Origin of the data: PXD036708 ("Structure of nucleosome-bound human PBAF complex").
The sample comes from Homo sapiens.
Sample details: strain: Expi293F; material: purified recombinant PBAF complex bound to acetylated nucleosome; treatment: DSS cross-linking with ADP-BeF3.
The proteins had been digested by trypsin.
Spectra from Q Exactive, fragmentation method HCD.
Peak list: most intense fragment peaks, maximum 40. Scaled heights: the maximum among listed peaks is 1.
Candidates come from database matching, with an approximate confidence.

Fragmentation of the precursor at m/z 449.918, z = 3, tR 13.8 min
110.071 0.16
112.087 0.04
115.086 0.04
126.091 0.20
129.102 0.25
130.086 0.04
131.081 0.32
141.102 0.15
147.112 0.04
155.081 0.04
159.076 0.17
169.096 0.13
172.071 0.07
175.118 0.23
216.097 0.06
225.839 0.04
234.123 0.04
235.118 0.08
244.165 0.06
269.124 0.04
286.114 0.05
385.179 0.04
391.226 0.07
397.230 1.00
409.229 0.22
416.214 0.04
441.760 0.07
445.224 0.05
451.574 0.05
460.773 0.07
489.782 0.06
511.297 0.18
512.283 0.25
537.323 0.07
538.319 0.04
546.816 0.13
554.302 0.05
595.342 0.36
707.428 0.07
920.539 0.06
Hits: {"SAPATGGVK[Acetyl]KPHR": 0.90}
Modifications: acetylation on K9; Matched intensity: 65%; Measured neutral mass: 1346.732 Da
Labelled peaks: immonium H (110.071), immonium R-NH3 (112.087), immonium K(ac)-NH3 (126.091), a2 (131.081), b2 (159.076), y1 (175.118), internal TGG (216.097), y11^3 (397.230), y3 (409.229), y8^2 (460.773), y9^2 (511.297), y4 (537.323), y10^2 (546.816), y11^2 (595.342), y5 (707.428), y8 (920.539)